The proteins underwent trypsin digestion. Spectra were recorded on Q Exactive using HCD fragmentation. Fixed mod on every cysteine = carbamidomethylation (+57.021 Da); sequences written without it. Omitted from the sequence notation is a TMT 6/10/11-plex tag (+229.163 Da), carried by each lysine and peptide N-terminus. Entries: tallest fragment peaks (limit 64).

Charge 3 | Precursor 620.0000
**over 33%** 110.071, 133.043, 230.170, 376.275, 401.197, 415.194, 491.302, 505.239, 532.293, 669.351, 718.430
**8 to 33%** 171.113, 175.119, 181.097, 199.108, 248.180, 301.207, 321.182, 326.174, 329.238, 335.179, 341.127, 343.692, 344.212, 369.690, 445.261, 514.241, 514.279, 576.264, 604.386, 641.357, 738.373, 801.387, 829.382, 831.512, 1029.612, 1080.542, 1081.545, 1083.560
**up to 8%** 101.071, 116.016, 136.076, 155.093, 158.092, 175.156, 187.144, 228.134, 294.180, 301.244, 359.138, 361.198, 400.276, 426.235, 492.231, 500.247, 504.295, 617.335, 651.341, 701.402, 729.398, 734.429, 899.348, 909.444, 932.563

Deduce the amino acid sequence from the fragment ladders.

The neutral mass is 1856.978 Da for the 3+ precursor at m/z 620.0000.

We read the y series from the C-terminus, starting from water plus a proton (19.018):
y1 376.275: +357.257 = K(+229.16)
y2 491.302: +115.027 = D
y3 604.386: +113.084 = L/I
y4 718.430: +114.044 = N
y5 831.512: +113.082 = L/I
y6 932.563: +101.051 = T
y7 1029.612: +97.049 = P
Intact peptide (MH+) less the final y ion: 828.37 = unidentified residues

b series, read from the N-terminus, beginning at a proton (1.007):
b1 344.212: +343.205 = N with the terminal +229.16
b2 445.261: +101.049 = T
b3 532.293: +87.032 = S
b4 669.351: +137.058 = H
b5 829.382: +160.031 = C(+57.02)

The matched sequence, NTSHCPTINLDK, has a theoretical mass of 1856.982 Da. These steps cannot tell L from I.

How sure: 99%
Matched peaks: [(110.071, "imm. H"), (133.043, "imm. C(cam)"), (171.113, "int. PT-CO"), (181.097, "int. PT-H2O"), (199.108, "int. PT"), (228.134, "int. IN"), (230.170, "whole tag"), (326.174, "b4-H2O^2+"), (335.179, "b4^2+"), (341.127, "int. CPT-H2O"), (344.212, "b1"), (359.138, "int. CPT"), (376.275, "y1"), (415.194, "b5^2+"), (426.235, "int. PTIN"), (445.261, "b2"), (491.302, "y2"), (504.295, "a3"), (505.239, "b7-H2O^2+"), (514.241, "b7^2+"), (514.279, "b3-H2O"), (532.293, "b3"), (604.386, "y3"), (641.357, "a4"), (651.341, "b4-H2O"), (669.351, "b4"), (701.402, "y4-NH3"), (718.430, "y4"), (801.387, "a5"), (829.382, "b5"), (831.512, "y5"), (932.563, "y6"), (1029.612, "y7")]